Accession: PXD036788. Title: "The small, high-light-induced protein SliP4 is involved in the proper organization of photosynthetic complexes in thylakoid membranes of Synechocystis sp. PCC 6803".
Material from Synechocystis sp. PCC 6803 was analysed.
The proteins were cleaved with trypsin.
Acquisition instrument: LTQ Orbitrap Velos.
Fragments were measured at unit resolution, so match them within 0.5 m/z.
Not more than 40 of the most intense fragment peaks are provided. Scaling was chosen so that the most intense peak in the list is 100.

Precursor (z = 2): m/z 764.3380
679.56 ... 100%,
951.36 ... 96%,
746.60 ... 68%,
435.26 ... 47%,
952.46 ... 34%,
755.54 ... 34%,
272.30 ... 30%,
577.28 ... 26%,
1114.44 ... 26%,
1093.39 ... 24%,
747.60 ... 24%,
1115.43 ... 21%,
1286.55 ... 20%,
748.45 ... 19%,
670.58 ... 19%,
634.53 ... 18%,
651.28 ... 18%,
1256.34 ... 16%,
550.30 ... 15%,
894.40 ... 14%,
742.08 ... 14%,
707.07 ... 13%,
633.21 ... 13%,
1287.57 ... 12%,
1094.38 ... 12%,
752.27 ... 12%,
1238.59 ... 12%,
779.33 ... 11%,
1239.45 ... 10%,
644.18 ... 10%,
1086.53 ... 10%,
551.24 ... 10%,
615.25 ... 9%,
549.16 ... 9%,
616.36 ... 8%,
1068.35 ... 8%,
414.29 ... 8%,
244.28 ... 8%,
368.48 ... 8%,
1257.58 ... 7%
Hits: {"VAAGDYGDQTDYPR": "firm"}
Modifications: none
Formula: C65H94N18O25
Monoisotopic mass: 1526.6638 Da
Error: -1.5 ppm
Intensity explained: 67%
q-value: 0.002
Source protein: Slr1512 protein (slr1512, P73953)
Position in protein: 180-193
Order not fixed by the main ion series: V1-A2, P13-R14
Annotated peaks: 272.30 y2, 414.29 b5, 435.26 y3, 550.30 y4, 577.28 b6, 615.25 y10^2+, 633.21 y5-18, 651.28 y5, 679.56 y12^2+, 755.54 parent-18^2+, 779.33 y6, 894.40 y7, 951.36 y8, 952.46 y8 isotope, 1093.39 b11, 1094.38 b11 isotope, 1114.44 y9, 1115.43 y9 isotope, 1238.59 b12-18, 1286.55 y11, 1287.57 y11 isotope